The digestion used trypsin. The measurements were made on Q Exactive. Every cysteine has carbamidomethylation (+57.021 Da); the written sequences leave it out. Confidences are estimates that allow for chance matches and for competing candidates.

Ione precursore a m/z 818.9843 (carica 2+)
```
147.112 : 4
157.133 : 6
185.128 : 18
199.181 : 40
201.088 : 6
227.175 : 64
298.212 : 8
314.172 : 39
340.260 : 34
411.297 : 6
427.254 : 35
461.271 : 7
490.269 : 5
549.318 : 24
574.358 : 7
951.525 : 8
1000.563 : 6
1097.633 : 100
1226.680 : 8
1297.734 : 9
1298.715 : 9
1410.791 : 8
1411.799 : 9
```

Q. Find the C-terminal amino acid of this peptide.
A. Lysine, symbol K.

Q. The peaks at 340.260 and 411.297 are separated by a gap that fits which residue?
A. The peaks are 71.037 apart, matching alanine (A) with residue mass 71.037.

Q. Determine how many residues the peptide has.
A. A total of 17 residues.

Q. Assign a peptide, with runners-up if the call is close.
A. IILAEPGAANLIGSGIK
Probability: 99%

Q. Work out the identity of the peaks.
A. {"147.112": "y1", "157.133": "LA-28 internal", "185.128": "LA internal", "199.181": "a2", "201.088": "AE internal", "227.175": "b2", "298.212": "ILA internal", "314.172": "LAE internal", "340.260": "b3", "411.297": "b4", "427.254": "ILAE internal", "461.271": "y5", "549.318": "y12(2+)", "574.358": "y6", "1000.563": "y11", "1097.633": "y12", "1226.680": "y13", "1410.791": "y15", "1411.799": "y15+i"}

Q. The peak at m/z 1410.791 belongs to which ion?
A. m/z 1410.791, ion y15, the last 15 residues (LAEPGAANLIGSGIK), charge 1+.